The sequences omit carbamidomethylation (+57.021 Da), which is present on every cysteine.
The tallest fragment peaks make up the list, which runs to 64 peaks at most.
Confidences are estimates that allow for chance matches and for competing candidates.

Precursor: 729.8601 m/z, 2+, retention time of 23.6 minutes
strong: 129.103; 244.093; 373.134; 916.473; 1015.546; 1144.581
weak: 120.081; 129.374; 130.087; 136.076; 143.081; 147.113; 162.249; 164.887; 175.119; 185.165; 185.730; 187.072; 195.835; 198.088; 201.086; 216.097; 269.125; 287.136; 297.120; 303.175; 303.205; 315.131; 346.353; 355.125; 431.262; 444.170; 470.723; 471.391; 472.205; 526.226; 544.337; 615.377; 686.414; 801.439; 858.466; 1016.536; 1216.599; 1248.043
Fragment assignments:
ion	m/z
y1+ +K	147.113
y3+ +GV	303.205
y4+ +Q	431.262
y5+ +I	544.337
y6+ +A	615.377
y7+ +A	686.414
y8+ +D	801.439
y9+ +D	916.473
y10+ +V	1015.546
y11+ +E	1144.581
b2+ +AN[+0.9840]	187.072
b3+ +G	244.093
b4+ +A	315.131
b5+ +E	444.170
y1-H2O+	129.103
y1-NH3+	130.087
b4-H2O+	297.120
a3+	216.097
a4+	287.136
internal AA	143.081
internal AE	201.086
internal N[+0.9840]GAE	373.134
Best candidate: AN[+0.9840]GAEVDDAAIQGVK
Confidence: 98%
Modifications: deamidation on N2; Calculated monoisotopic mass: 1457.6998 Da; Matched intensity: 67%

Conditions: The study's record names Anaerostipes caccae and Pseudoramibacter alactolyticus. Recorded for this sample: material: cells; time: mid-exponential phase. Cleaved with trypsin. Spectra from Q Exactive, fragmentation method HCD.